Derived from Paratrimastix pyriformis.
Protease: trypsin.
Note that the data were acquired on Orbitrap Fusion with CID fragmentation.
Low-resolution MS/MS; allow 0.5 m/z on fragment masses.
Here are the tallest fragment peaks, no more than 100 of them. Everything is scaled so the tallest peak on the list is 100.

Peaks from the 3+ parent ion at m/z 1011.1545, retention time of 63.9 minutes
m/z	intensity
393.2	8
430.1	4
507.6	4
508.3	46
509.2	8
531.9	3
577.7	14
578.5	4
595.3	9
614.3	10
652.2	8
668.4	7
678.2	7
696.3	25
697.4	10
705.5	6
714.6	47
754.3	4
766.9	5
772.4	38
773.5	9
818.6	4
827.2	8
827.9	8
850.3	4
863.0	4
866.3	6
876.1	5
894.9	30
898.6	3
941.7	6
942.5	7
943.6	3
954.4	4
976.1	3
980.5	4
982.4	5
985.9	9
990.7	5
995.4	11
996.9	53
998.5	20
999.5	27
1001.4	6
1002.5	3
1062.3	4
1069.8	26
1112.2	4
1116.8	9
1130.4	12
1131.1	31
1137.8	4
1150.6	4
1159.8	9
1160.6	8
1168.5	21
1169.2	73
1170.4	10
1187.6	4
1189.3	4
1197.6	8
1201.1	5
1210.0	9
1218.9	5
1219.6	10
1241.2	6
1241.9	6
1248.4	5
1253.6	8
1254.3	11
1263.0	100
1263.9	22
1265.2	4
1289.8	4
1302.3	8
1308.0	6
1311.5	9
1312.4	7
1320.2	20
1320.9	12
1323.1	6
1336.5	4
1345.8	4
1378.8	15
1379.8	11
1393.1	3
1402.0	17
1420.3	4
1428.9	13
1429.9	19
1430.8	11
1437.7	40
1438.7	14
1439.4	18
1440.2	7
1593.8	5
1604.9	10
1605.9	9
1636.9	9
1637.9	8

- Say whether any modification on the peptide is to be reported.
  Yep: a TMT 6/10/11-plex tag on the N-terminus.

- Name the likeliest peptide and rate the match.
  [TMT6plex]-YDSTPTPASSAAPEGSERPEGTPSSPAR (high)

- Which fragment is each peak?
  393.2: b1 | 508.3: b2 | 509.2: b2 isotope | 577.7: y11^2 | 595.3: b3 | 614.3: y6 | 668.4: a4 | 696.3: b4 | 714.6: y14^2 | 772.4: y8 | 773.5: y8 isotope | 863.0: y17^2 | 898.6: y18^2 | 980.5: y10-H2O | 985.9: y20^2 | 998.5: y10 | 1069.8: y22^2 | 1130.4: b20^2 | 1168.5: y24^2 | 1210.0: b22^2 or y25-H2O^2 | 1263.0: y26^2 | 1320.2: y27^2 | 1378.8: b12 | 1379.8: b12 isotope | 1604.9: b14 | 1605.9: b14 isotope